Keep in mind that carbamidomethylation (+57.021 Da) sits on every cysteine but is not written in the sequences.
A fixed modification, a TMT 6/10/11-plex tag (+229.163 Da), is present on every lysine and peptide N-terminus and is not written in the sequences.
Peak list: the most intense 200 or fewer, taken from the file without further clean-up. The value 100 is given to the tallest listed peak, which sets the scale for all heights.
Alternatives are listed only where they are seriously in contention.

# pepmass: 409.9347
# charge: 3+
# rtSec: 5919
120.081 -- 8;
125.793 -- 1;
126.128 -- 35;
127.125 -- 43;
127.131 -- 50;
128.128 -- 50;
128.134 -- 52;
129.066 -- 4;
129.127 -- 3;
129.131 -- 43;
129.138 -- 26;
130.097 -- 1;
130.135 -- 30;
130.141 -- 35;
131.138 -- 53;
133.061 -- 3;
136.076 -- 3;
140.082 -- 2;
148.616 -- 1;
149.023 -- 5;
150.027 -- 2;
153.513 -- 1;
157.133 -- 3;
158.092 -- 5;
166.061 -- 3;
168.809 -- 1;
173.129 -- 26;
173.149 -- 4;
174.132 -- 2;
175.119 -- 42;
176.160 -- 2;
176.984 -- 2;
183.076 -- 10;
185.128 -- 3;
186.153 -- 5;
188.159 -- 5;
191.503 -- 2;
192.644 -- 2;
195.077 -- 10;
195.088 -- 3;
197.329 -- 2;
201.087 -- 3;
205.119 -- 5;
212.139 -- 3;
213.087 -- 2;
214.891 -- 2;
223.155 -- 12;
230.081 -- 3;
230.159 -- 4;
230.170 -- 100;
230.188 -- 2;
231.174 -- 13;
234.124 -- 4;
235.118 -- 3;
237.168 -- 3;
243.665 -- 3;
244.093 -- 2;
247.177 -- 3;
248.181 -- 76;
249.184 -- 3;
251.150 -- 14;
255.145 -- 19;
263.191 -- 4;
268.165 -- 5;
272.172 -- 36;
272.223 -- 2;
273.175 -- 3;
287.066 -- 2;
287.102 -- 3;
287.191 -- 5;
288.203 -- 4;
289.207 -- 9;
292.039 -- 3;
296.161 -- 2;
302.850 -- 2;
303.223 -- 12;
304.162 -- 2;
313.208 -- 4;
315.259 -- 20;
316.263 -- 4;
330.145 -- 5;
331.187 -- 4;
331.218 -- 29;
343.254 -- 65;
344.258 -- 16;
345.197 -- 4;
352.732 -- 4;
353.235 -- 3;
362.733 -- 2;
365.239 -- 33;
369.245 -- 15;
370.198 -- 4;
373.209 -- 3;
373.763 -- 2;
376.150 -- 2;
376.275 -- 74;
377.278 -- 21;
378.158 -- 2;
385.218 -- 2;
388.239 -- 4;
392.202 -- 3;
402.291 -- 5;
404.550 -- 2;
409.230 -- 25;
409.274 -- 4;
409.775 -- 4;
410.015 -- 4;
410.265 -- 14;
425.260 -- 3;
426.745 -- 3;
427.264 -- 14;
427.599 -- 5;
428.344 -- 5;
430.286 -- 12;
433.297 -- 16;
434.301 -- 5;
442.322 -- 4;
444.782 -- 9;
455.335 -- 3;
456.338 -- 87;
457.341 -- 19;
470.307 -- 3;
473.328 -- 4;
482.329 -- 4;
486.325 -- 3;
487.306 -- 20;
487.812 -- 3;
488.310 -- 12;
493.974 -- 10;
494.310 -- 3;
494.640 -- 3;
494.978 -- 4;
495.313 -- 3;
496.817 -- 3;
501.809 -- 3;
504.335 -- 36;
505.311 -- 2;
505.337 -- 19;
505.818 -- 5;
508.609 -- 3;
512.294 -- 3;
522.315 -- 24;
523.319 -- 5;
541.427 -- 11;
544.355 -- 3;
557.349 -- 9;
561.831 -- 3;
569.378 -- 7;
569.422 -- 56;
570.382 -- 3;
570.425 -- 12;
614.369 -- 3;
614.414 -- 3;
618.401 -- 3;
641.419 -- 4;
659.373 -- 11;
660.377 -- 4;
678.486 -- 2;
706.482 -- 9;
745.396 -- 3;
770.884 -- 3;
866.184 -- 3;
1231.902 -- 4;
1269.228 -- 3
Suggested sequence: LLIHLHPR
Estimated confidence: confident
Modified residues: only the fixed ones
Elemental formula: C55[13C]4H99N16[15N]O11
Precursor mass error: +0.7 ppm
Explained intensity: 54%
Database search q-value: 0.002
Neutral mass: 1226.782 Da
Residues the ladder does not order: none
What each peak is: 175.119 [y(1)+]; 272.172 [y(2)+]; 205.119 [y(3)++]; 522.315 [y(4)+]; 659.373 [y(5)+]; 343.254 [b(1)+]; 456.338 [b(2)+]; 569.422 [b(3)+]; 706.482 [b(4)+]; 158.092 [y(1)-NH3+]; 255.145 [y(2)-NH3+]; 392.202 [y(3)-NH3+]; 315.259 [a(1)+]; 428.344 [a(2)+]; 541.427 [a(3)+]; 678.486 [a(4)+]; 230.170 [tag ion]; 126.128 [reporter ion]; 127.125 [reporter ion]; 127.131 [reporter ion]; 128.128 [reporter ion]; 128.134 [reporter ion]; 129.127 [reporter ion]; 129.131 [reporter ion]; 129.138 [reporter ion]; 130.135 [reporter ion]; 130.141 [reporter ion]; 131.138 [reporter ion]; 231.174 [tag ion M+1]; 273.175 [y(2)+ M+1]; 316.263 [a(1)+ M+1]; 344.258 [b(1)+ M+1]; 457.341 [b(2)+ M+1]; 523.319 [y(4)+ M+1]; 570.425 [b(3)+ M+1]; 660.377 [y(5)+ M+1]

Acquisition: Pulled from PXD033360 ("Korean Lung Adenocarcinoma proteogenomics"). The sample analysed here came from Homo sapiens. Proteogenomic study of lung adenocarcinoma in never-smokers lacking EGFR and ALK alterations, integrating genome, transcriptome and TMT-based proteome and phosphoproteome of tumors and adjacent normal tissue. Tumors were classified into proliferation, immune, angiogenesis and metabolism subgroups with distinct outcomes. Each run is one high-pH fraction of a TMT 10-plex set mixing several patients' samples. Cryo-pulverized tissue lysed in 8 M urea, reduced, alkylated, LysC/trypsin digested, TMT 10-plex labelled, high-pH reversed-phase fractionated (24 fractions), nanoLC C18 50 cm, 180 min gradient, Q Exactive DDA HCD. Conditions of this sample: material: lung tissue; clinical group: never-smoker lung adenocarcinoma without EGFR or ALK alteration; extract: tryptic peptides, high-pH reversed-phase fraction, global proteome; fraction: 6. Proteolytic enzyme: trypsin. Precursors were fragmented using HCD; instrument: Q Exactive.